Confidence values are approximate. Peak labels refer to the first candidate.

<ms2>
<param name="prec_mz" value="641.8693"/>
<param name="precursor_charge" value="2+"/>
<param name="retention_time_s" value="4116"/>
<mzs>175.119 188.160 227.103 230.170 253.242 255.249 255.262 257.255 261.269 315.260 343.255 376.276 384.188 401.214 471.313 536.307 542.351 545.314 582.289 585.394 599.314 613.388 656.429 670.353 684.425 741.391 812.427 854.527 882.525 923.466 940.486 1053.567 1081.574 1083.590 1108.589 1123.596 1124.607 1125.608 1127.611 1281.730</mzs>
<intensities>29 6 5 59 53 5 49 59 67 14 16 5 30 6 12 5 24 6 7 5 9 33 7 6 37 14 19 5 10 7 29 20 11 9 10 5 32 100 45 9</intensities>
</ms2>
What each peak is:
175.119  y1 +R
401.214  y3 +PE
599.314  y5 +PT
670.353  y6 +A
741.391  y7 +A
812.427  y8 +A
940.486  y9 +Q
343.255  b1 +[+229.1629]-L
471.313  b2 +Q
542.351  b3 +A
613.388  b4 +A
684.425  b5 +A
882.525  b7 +PT
384.188  y3-NH3
582.289  y5-NH3
923.466  y9-NH3
315.260  a1
585.394  a4
656.429  a5
854.527  a7
230.170  whole tag
Peptide: [+229.1629]-LQAAAPTPER
Assignment confidence: 0.99
Alternatives: none
Elemental formula: C53[13C]4H96N15[15N]O17
Calculated monoisotopic mass: 1281.7244 Da
Matched intensity: 43%
Cleavages seen: 7 of 9
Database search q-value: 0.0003
Taxon: Mytilus galloprovincialis
Measured neutral mass: 1281.724 Da
Stretches of unproven order: P6-T7, P8-E9

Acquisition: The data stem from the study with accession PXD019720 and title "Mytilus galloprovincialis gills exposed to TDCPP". The biological source of the sample is Mytilus galloprovincialis. The sample: run type: fraction series; material: gills; mixed conditions: control, solvent control (acetone) and TDCPP 10 µg/L at 7 and 28 days; extract: high pH reversed-phase peptide fraction; fraction: fraction 4. Protease for the digest: trypsin. Analysis was carried out on LTQ Orbitrap Elite.